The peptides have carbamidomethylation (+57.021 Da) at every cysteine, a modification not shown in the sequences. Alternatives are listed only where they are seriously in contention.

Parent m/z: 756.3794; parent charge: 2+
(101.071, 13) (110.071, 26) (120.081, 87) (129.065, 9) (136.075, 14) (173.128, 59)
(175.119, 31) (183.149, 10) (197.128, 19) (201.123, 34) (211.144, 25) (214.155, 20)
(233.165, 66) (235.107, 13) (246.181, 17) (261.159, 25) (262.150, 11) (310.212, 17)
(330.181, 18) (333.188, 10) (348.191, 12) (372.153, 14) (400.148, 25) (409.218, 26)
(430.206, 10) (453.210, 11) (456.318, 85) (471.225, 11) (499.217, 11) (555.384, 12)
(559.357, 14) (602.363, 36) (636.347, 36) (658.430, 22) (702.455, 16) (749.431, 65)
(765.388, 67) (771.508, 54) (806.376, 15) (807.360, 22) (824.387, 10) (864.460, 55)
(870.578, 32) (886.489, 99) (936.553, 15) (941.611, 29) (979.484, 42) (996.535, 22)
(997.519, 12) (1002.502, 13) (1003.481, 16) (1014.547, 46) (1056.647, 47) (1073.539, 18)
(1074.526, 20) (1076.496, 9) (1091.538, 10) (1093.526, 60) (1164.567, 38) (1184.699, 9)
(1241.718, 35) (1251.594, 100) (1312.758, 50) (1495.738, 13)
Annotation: y1 +R at 175.119 | y2 +S at 262.150 | y3 +F at 409.218 | y5 +NI at 636.347 | y6 +E at 765.388 | y7 +V at 864.460 | y8 +D at 979.484 | y9 +N at 1093.526 | y10 +A at 1164.567 | y11 +S at 1251.594 | b2 +LF at 261.159 | b3 +S at 348.191 | y9-NH3 at 1076.496 | b3-H2O at 330.181 | a2 at 233.165 | imm F at 120.081
Likeliest peptide: LFSANDVENIFSR
ID confidence: 0.99
Close rivals: nothing close
Mods: none | Calculated monoisotopic mass: 1510.7416 Da | Intensity explained: 36% | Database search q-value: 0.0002 | Order not shown by the fragments: L1-F2, N9-I10

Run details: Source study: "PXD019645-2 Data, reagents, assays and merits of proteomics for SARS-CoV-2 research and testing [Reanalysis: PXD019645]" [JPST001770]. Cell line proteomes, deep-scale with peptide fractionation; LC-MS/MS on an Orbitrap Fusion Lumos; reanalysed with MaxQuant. Proteolysis: trypsin. Run on Orbitrap Fusion Lumos.